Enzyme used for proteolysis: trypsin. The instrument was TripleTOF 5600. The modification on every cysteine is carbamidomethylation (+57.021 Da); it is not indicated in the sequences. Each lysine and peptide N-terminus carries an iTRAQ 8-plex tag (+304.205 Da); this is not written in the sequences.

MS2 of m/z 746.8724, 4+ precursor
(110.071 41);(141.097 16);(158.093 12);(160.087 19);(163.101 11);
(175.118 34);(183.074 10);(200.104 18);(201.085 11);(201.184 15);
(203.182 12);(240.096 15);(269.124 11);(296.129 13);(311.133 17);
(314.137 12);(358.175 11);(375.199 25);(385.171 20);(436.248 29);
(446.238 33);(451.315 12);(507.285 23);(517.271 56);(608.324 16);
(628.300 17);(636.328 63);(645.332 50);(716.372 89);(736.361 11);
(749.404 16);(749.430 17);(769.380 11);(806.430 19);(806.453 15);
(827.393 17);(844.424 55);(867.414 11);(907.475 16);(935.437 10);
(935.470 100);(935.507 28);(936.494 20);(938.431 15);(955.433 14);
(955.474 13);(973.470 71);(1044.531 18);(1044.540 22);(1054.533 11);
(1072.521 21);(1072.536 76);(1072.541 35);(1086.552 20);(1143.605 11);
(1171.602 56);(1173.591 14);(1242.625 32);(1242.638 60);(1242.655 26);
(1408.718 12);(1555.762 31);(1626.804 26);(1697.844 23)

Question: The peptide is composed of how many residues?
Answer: Peptide length = 26 residues.

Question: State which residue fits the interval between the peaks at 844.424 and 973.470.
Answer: Between the peaks lies a gap of 129.046, matching glutamate (E), for which the residue mass is 129.043.

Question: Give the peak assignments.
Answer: 175.12 -> y(1) | 375.20 -> y(3) | 446.24 -> y(4) | 517.27 -> y(5) | 645.33 -> y(6) | 716.37 -> y(7) | 844.42 -> y(8) | 973.47 -> y(9) | 1086.55 -> y(10) | 1173.59 -> y(11) | 436.25 -> b(1) | 507.29 -> b(2) | 636.33 -> b(3) | 749.40 -> b(4) | 806.43 -> b(5) | 935.47 -> b(6) | 1072.54 -> b(7) | 1171.60 -> b(8) | 1242.64 -> b(9) | 1555.76 -> b(12) | 1626.80 -> b(13) | 1697.84 -> b(14) | 158.09 -> y(1)-NH3 | 358.18 -> y(3)-NH3 | 628.30 -> y(6)-NH3 | 827.39 -> y(8)-NH3 | 955.47 -> y(9)-H2O | 1054.53 -> b(7)-H2O | 1408.72 -> b(11)-H2O | 769.38 -> b(12)-H2O++ | 1044.54 -> a(7) | 1143.61 -> a(8) | 183.07 -> int AE-H2O | 200.10 -> int QA | 201.09 -> int AE | 385.17 -> int APSE | 110.07 -> H immonium

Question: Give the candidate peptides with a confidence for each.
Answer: {"MAEIGEHVAPSEAANSLEQAQAAAER": "very strong"}

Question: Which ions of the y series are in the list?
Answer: y1, y3, y4, y5, y6, y7, y8, y9, y10 and y11.